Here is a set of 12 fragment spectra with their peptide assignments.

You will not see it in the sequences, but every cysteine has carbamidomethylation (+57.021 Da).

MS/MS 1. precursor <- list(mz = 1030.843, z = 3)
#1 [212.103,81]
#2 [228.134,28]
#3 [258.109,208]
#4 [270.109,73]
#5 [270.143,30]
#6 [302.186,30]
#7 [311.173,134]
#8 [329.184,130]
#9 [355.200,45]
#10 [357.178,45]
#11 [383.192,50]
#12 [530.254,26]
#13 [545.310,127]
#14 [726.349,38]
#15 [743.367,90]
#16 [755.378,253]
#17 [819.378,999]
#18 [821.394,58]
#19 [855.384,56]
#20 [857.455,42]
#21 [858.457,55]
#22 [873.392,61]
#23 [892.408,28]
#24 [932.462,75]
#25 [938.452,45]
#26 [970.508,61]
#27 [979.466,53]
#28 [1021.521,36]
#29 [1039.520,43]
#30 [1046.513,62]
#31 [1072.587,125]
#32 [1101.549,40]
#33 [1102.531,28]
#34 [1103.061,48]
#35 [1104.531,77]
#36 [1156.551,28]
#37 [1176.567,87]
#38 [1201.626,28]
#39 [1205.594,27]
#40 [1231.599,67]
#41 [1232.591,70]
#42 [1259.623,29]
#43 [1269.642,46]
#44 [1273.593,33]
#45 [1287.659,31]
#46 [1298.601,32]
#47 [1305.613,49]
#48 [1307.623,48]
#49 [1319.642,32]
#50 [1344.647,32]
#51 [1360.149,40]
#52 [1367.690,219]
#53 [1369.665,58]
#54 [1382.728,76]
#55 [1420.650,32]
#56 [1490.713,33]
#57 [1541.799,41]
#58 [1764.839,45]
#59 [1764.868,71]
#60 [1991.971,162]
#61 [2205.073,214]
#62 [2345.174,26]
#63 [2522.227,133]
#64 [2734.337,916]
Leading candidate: EAGVPDGLFNVVQGGAETGSLLCHHPMVAK
Confidence: 0.90
Next best: none
Elemental formula: C134H212N38O42S2 | Monoisotopic mass: 3089.5063 Da | Intensity explained: 41%
Fragment annotation:
  228.134 internal AGV
  258.109 b3
  270.109 internal PDG
  357.178 b4
  383.192 internal PDGL
  545.310 y5
  938.452 y18-NH3²⁺
  979.466 y8
  1103.061 y21²⁺
  1176.567 y22²⁺
  1273.593 b25²⁺
  1367.690 y26²⁺
  1764.839 y17
  1991.971 y19
  2205.073 y21
  2522.227 y24
  2734.337 y26

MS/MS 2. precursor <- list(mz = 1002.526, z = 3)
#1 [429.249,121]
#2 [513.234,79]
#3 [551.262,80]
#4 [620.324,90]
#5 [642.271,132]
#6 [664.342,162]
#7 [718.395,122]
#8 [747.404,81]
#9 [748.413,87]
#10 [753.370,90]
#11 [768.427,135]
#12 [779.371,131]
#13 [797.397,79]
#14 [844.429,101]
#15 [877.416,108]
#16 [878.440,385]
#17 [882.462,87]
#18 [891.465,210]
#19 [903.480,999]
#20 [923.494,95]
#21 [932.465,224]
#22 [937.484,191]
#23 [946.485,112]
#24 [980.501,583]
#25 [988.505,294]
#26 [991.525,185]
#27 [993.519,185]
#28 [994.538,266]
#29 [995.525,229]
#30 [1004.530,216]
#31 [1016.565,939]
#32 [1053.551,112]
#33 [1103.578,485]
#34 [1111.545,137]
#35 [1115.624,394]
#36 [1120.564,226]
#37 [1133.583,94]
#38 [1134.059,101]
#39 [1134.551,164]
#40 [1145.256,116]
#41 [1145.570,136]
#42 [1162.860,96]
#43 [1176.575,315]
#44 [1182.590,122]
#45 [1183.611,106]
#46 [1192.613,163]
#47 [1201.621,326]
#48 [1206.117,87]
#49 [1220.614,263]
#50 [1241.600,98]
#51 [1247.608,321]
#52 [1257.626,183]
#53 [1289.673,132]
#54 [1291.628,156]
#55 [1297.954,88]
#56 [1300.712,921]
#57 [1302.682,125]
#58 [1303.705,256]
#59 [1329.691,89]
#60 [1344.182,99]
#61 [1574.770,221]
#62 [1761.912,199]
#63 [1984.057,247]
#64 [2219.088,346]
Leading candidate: LQQHLQGAQVWTDSIGQVLGQLDTLEK
Confidence: 0.90
Next best: none
Elemental formula: C132H213N37O43 | Monoisotopic mass: 3004.5618 Da | Intensity explained: 41%
Fragment annotation:
  718.395 y6
  748.413 b6
  753.370 b13²⁺
  844.429 b15-H2O²⁺
  903.480 y8
  995.525 b18²⁺
  1004.530 b9
  1016.565 y9
  1103.578 b10
  1115.624 y10
  1120.564 y21-H2O²⁺
  1192.613 b22-NH3²⁺
  1289.673 b11
  1300.712 y12
  1574.770 b14-H2O
  1984.057 y18-H2O

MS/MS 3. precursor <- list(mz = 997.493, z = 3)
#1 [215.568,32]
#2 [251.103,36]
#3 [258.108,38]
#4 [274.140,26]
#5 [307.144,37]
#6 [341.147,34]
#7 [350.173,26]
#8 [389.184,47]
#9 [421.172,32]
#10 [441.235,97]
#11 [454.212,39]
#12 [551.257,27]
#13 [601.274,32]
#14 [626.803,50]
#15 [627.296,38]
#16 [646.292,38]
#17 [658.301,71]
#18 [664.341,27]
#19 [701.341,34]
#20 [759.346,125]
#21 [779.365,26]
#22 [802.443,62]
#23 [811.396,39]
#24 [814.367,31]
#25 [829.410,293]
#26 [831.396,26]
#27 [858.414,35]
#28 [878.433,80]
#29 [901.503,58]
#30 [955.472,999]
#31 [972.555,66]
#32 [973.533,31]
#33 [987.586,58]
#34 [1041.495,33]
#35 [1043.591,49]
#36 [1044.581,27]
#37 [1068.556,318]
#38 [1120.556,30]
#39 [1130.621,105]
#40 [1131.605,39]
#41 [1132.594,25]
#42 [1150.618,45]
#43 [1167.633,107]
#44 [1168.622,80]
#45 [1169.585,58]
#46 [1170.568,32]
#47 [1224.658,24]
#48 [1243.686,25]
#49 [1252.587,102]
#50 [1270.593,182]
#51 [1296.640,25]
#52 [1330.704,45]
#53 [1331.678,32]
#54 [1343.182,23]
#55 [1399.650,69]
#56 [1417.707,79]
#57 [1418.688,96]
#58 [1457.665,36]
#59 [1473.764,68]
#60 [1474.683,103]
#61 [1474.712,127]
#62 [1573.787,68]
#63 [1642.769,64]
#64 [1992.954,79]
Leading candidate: TPLEPYQPDQTFGVSYVIPVTGFFCK
Confidence: 0.99
Next best: none
Elemental formula: C141H204N30O40S | Monoisotopic mass: 2989.4572 Da | Intensity explained: 65%
Fragment annotation:
  251.103 internal SY
  307.144 y2
  341.147 internal QPD
  350.173 internal VSY
  389.184 internal PYQ
  441.235 b4
  454.212 y3
  601.274 y4
  658.301 y5
  701.341 b6
  759.346 y6
  811.396 b7-H2O
  829.410 b7
  858.414 y7
  955.472 y8
  1041.495 b9
  1068.556 y9
  1150.618 y10-NH3
  1167.633 y10
  1252.587 b11-H2O
  1270.593 b11
  1330.704 y11
  1399.650 b12-H2O
  1417.707 y12
  1457.665 b13-NH3
  1474.683 b13
  1573.787 y14
  1642.769 b15-H2O

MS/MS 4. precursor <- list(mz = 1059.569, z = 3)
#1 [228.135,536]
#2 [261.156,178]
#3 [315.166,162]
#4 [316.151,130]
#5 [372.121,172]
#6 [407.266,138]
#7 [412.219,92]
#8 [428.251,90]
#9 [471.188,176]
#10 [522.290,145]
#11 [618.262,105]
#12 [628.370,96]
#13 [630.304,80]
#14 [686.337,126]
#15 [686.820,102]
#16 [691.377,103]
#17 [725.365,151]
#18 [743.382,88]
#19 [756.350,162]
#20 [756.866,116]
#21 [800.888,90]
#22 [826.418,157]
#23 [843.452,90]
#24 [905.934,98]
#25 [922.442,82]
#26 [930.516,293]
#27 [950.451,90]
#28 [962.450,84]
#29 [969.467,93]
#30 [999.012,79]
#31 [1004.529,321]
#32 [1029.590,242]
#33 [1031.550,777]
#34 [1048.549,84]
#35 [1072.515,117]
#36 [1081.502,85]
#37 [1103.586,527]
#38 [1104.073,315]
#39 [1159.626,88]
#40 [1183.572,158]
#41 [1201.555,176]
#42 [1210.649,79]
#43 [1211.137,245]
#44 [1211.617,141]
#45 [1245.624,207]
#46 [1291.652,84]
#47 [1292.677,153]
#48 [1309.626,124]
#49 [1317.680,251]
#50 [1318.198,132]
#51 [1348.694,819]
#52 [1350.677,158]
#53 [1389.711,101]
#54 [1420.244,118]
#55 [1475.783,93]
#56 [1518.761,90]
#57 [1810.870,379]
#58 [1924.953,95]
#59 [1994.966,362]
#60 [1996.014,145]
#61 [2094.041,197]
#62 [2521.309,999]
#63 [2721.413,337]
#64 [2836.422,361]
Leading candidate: AGVLDSLTNVLVALYEETEKPNNALDFIK
Confidence: 0.90
Next best: none
Elemental formula: C143H230N34O47 | Monoisotopic mass: 3175.6653 Da | Intensity explained: 43%
Fragment annotation:
  228.135 b3
  315.166 internal TNV
  407.266 y3
  522.290 y4
  905.934 y15²⁺
  1031.550 y9
  1104.073 y19²⁺
  1159.626 y10
  1210.649 y21²⁺
  1317.680 y23²⁺
  1389.711 y12
  1518.761 y13
  1810.870 y15
  1994.966 y17
  2094.041 y18
  2521.309 y22
  2721.413 y24
  2836.422 y25

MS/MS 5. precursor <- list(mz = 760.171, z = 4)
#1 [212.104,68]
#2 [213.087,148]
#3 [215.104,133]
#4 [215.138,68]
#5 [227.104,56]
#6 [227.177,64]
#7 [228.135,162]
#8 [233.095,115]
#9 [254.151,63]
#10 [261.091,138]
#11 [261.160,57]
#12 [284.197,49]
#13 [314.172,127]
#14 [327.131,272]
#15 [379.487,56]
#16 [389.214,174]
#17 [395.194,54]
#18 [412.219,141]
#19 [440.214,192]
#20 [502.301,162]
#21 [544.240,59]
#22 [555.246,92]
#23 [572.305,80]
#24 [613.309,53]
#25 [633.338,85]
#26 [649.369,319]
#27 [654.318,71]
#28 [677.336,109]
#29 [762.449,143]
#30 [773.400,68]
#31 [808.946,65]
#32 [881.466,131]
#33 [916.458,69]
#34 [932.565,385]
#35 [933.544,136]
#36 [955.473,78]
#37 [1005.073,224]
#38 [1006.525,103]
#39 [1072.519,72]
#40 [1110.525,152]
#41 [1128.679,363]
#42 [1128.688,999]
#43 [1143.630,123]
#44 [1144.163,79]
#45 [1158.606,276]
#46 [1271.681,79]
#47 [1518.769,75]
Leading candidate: DPNIDVVYIGVVHTHHLPVGLLFLNAGK
Confidence: 0.90
Next best: none
Elemental formula: C142H221N37O37 | Monoisotopic mass: 3036.6549 Da | Intensity explained: 43%
Fragment annotation:
  213.087 b2
  254.151 internal PVG
  284.197 internal GLL
  314.172 internal DVV
  327.131 b3
  389.214 y4
  412.219 a4
  440.214 b4
  502.301 y5
  555.246 b5
  649.369 y6
  654.318 b6
  762.449 y7
  932.565 y9
  1005.073 y19²⁺
  1128.679 y11

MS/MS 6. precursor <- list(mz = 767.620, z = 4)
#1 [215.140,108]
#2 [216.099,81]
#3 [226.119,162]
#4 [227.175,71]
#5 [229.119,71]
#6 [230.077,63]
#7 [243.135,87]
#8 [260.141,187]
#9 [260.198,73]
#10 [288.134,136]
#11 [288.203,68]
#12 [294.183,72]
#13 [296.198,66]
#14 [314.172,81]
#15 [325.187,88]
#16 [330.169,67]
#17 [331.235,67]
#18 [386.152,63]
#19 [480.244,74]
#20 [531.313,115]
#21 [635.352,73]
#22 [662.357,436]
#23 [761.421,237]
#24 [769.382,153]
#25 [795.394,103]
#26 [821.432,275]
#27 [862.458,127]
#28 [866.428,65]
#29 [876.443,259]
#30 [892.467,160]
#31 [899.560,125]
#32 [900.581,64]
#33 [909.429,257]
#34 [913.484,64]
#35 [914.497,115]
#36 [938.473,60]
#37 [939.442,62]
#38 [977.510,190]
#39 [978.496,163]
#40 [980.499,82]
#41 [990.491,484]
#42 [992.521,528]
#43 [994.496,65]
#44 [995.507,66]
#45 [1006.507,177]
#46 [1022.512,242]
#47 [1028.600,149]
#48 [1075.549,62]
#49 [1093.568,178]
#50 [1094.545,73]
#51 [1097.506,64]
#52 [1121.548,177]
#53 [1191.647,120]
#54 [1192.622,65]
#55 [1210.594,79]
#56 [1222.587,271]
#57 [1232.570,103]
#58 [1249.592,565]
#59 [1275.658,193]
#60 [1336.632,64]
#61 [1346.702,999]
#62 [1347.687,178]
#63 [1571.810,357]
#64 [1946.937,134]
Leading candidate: SLTVVHFHAPWAPQCSQMNDVMAELAK
Confidence: 0.99
Next best: none
Elemental formula: C135H207N37O39S3 | Monoisotopic mass: 3066.4514 Da | Intensity explained: 53%
Fragment annotation:
  215.140 internal LT
  216.099 internal SQ
  226.119 internal PQ
  230.077 internal ND
  243.135 internal EL
  314.172 internal AEL
  331.235 y3
  386.152 internal PQC
  531.313 y5
  662.357 y6
  761.421 y7
  866.428 b15²⁺
  876.443 y8
  990.491 y9
  992.521 b9
  1121.548 y10
  1232.570 y11-NH3
  1249.592 y11
  1275.658 b11
  1336.632 y12
  1346.702 b12
  1571.810 b14
  1946.937 b17

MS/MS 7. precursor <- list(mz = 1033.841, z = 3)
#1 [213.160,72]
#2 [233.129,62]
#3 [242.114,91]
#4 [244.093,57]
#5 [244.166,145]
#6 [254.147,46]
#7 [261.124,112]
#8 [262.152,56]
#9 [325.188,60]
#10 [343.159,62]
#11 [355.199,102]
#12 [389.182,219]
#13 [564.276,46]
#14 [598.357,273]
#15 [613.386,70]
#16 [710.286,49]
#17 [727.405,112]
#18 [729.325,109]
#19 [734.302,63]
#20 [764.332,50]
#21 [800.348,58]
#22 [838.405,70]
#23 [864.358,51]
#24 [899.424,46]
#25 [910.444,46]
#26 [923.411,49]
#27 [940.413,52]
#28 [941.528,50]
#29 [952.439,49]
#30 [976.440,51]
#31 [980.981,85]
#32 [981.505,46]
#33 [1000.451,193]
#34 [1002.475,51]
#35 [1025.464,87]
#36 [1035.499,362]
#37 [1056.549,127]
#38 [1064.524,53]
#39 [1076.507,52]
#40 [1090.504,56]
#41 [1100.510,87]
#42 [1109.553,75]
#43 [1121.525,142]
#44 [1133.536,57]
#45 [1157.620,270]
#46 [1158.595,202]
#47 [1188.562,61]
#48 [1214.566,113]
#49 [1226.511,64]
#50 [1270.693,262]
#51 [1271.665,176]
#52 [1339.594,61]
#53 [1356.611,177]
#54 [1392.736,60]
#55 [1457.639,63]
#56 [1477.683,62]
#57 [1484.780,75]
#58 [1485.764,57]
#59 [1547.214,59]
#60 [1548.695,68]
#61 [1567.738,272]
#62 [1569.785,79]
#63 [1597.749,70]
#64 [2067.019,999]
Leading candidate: SPGFGGFGSSGMSSITSATIITDTIEPEKPK
Confidence: 0.90
Next best: none
Elemental formula: C135H215N33O48S | Monoisotopic mass: 3098.5118 Da | Intensity explained: 24%
Fragment annotation:
  242.114 b3
  244.166 y2
  355.199 y6-H2O²⁺
  389.182 b4
  598.357 y5
  727.405 y6
  941.528 y8
  1056.549 y9
  1157.620 y10
  1270.693 y11
  1457.639 b16

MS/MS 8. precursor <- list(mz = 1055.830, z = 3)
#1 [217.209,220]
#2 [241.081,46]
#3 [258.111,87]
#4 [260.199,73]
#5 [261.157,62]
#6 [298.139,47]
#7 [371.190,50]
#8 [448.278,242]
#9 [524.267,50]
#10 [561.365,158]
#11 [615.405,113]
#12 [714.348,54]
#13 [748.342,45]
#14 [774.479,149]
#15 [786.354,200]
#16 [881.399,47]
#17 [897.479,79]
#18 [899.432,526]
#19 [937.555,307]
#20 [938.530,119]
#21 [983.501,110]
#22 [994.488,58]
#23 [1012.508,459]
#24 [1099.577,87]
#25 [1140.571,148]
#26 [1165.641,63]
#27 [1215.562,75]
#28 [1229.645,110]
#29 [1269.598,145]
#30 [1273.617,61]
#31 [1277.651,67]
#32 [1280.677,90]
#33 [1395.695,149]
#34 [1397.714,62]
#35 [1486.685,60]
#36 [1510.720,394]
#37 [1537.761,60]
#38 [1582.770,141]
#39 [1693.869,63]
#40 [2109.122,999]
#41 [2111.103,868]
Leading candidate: FAHSVEDLLQEGEEADDDDIYNVLSTLK
Confidence: 0.90
Next best: none
Elemental formula: C137H209N33O53 | Monoisotopic mass: 3164.4673 Da | Intensity explained: 44%
Fragment annotation:
  258.111 internal QE
  260.199 y2
  448.278 y4
  524.267 b5-H2O
  561.365 y5
  774.479 y7
  786.354 b7
  881.399 b8-H2O
  899.432 b8
  994.488 b9-H2O
  1012.508 b9
  1140.571 b10
  1165.641 y10
  1269.598 b11
  1280.677 y11
  1395.695 y12
  1510.720 y13

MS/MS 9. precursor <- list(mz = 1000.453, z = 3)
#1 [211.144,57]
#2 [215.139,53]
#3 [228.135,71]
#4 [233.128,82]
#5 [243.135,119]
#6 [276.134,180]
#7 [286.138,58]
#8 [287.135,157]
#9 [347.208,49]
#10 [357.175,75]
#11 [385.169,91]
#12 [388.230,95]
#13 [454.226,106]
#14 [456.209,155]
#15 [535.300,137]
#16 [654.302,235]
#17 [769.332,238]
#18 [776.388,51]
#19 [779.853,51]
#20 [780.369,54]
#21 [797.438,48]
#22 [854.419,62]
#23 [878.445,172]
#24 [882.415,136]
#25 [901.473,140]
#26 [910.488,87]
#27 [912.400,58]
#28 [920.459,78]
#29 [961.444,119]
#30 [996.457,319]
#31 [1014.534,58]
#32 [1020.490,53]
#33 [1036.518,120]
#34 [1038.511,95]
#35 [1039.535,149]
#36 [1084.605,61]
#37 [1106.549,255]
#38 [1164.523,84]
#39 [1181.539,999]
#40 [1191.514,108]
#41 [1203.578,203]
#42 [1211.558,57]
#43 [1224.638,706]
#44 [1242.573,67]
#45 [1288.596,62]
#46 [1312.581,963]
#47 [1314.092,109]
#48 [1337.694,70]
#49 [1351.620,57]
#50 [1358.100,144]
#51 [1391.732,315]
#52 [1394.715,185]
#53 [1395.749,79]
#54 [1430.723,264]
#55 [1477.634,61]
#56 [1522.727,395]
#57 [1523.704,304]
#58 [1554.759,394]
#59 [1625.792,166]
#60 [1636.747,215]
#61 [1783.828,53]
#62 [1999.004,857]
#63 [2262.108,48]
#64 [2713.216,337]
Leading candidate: TGQSGSDDIAFHFNPLMGQNLDMNSFR
Confidence: 0.90
Next best: none
Elemental formula: C128H191N37O43S2 | Monoisotopic mass: 2998.3338 Da | Intensity explained: 37%
Fragment annotation:
  287.135 b3
  385.169 y6²⁺
  654.302 y5
  769.332 y6
  882.415 y7
  996.457 y8
  1181.539 y10
  1312.581 y11
  1477.634 b14
  1522.727 y13
  1636.747 y14
  1783.828 y15
  2713.216 y24

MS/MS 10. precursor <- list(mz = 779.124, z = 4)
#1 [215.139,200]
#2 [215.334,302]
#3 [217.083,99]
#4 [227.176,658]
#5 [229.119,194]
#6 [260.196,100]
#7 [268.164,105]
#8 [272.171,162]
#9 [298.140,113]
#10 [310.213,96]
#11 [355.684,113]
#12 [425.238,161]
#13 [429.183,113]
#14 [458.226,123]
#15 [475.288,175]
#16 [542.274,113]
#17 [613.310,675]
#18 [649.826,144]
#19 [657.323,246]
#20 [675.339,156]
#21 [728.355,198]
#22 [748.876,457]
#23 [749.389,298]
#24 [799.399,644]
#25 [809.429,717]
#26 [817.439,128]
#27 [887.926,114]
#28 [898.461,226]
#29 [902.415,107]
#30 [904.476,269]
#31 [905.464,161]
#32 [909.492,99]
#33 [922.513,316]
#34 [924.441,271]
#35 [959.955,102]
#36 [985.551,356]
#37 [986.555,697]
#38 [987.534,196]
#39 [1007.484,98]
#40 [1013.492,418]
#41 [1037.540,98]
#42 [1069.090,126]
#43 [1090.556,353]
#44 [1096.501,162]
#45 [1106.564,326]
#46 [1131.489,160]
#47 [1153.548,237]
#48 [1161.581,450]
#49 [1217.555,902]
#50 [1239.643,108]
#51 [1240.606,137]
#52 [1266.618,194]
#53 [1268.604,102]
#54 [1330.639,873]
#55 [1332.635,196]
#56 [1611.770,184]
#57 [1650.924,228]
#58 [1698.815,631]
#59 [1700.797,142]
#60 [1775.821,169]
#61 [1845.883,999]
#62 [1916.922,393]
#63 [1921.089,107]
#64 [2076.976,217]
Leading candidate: YQHLAPVLDCAFSDPTHAWSGGLDSQLK
Confidence: 0.99
Next best: none
Elemental formula: C139H205N37O43S | Monoisotopic mass: 3112.4713 Da | Intensity explained: 43%
Fragment annotation:
  260.196 y2
  268.164 internal APV
  310.213 internal PVL
  355.684 b6²⁺
  425.238 internal PVLD
  429.183 b3
  475.288 y4
  542.274 b4
  613.310 b5
  649.826 y12²⁺
  748.876 y14²⁺
  809.429 b7
  817.439 y8
  904.476 y9
  922.513 b8
  1037.540 b9
  1090.556 y10
  1096.501 y20²⁺
  1161.581 y11
  1240.606 a11
  1268.604 b11
  1611.770 y15
  1698.815 y16
  1845.883 y17
  1916.922 y18
  2076.976 y19

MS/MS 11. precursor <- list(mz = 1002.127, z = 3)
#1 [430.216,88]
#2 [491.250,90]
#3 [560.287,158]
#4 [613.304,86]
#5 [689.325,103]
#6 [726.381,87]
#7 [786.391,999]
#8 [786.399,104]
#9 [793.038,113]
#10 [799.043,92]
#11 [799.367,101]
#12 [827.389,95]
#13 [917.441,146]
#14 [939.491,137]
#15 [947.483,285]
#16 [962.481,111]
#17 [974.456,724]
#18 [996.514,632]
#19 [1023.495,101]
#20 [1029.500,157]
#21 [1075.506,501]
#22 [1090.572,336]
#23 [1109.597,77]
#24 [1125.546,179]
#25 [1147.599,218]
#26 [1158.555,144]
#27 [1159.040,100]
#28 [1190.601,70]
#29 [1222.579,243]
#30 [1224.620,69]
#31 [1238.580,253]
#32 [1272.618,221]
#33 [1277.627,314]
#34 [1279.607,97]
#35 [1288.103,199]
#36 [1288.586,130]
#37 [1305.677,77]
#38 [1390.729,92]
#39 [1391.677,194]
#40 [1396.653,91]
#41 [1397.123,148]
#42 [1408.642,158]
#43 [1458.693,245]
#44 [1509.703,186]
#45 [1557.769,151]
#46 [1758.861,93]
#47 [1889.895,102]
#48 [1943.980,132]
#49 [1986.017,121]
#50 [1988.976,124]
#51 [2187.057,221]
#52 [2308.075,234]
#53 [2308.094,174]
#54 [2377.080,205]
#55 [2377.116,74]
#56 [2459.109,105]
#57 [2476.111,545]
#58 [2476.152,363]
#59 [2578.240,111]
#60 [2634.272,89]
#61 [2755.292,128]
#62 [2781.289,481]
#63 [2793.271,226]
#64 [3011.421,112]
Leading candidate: IVGCVCEEDNTAVVWFWLHEGEAQR
Confidence: 0.90
Next best: none
Elemental formula: C132H194N36O41S2 | Monoisotopic mass: 3003.3644 Da | Intensity explained: 22%
Fragment annotation:
  430.216 b4
  560.287 y5
  689.325 y6
  1029.500 y17²⁺
  1125.546 y9
  1158.555 b19²⁺
  1238.580 y20²⁺
  1272.618 y10
  1288.103 y21²⁺
  1458.693 y11
  1557.769 y12
  2187.057 y18
  2459.109 y20-NH3
  2476.111 y20

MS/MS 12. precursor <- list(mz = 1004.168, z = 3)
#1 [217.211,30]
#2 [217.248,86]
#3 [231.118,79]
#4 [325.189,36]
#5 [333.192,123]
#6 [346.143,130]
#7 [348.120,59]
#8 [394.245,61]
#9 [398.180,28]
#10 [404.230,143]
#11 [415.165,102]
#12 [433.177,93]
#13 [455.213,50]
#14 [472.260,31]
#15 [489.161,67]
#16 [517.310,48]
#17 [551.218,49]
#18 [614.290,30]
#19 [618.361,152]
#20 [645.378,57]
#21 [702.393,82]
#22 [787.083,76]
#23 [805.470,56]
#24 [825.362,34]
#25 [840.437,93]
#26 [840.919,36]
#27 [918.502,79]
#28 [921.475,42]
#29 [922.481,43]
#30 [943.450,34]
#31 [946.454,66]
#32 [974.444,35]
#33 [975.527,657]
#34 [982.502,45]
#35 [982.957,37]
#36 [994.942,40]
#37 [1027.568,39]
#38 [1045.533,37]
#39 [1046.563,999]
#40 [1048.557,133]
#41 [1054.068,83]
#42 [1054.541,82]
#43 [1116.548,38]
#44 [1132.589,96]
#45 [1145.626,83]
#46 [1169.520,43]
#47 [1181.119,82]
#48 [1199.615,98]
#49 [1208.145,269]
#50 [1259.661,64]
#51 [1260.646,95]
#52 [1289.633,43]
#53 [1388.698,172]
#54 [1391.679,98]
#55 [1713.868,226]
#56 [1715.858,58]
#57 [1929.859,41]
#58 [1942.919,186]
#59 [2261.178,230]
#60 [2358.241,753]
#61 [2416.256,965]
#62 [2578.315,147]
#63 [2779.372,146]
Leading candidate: MVDSYGPPGPPAKPEVENVAGNSVTIAWK
Confidence: 0.99
Next best: none
Elemental formula: C135H208N34O42S | Monoisotopic mass: 3009.4906 Da | Intensity explained: 61%
Fragment annotation:
  231.118 b2
  333.192 y2
  346.143 b3
  394.245 internal PPAK
  404.230 y3
  415.165 b4-H2O
  433.177 b4
  455.213 internal PEVE
  517.310 y4
  618.361 y5
  918.502 y8
  921.475 y17²⁺
  974.444 b19-NH3²⁺
  975.527 y9
  982.957 b19²⁺
  1045.533 y20-NH3²⁺
  1046.563 y10
  1054.068 y20²⁺
  1145.626 y11
  1169.520 b12
  1199.615 y24-NH3²⁺
  1208.145 y24²⁺
  1259.661 y12
  1388.698 y13
  1713.868 y16
  2261.178 y22
  2358.241 y23
  2578.315 y25

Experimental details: Sample organism: Danio rerio. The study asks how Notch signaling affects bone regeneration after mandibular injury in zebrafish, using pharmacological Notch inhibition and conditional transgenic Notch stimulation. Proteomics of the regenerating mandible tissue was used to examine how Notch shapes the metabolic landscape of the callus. Cleaved with trypsin. MS/MS acquired on Q Exactive HF. Processing: isotope clusters collapsed and converted to charge 1; other peaks left as measured.